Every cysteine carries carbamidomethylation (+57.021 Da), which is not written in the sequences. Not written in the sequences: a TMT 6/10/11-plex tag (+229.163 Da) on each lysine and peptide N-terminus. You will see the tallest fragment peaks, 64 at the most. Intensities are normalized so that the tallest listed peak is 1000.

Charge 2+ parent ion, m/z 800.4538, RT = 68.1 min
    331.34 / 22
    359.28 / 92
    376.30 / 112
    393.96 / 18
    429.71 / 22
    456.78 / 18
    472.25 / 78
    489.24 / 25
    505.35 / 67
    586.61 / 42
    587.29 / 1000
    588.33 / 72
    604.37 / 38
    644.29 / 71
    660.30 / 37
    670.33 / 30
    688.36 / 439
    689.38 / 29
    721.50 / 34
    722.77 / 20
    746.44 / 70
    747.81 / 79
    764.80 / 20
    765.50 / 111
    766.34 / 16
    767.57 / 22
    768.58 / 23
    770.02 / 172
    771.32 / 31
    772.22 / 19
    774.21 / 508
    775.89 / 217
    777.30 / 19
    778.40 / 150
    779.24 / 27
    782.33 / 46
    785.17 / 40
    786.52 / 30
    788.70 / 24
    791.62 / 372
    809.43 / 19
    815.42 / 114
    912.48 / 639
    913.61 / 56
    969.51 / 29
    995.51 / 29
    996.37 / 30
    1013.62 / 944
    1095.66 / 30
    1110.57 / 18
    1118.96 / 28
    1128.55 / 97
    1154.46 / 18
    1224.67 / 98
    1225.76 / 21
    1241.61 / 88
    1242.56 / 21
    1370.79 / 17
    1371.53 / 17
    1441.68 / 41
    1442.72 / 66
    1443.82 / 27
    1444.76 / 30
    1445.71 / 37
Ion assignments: 376.30 -> y1 +K; 505.35 -> y2 +E; 604.37 -> y3 +V; 815.42 -> y5 +PN; 912.48 -> y6 +P; 1013.62 -> y7 +T; 1128.55 -> y8 +D; 1241.61 -> y9 +L; 359.28 -> b1 +E; 472.25 -> b2 +L; 587.29 -> b3 +D; 688.36 -> b4 +T; 1095.66 -> b8; 995.51 -> y7-18; 1110.57 -> y8-18; 670.33 -> b4-18; 331.34 -> a1; 660.30 -> a4; 1224.67 -> b9 or y9-17; 791.62 -> prec-18^2; 588.33 -> b3 13C; 689.38 -> b4 13C; 913.61 -> y6 13C; 1242.56 -> y9 13C
Possible identities:
#1 ELDTPPNVEK: secure
PTMs: only the fixed ones; Formula: C65[13C]8H120N14[15N]2O23; Calculated mass: 1598.8921 Da; Precursor error: +0.6 ppm; Matched intensity: 67%; Bond coverage: 8 of 9; Protein's organism: Mus musculus; Neutral mass: 1598.893 Da

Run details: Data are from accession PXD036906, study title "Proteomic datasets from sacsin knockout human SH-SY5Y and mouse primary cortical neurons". Taxon: Mus musculus. Proteolytic enzyme: trypsin. Fragmented by CID. The fragment scans are low resolution (about ±0.5 m/z).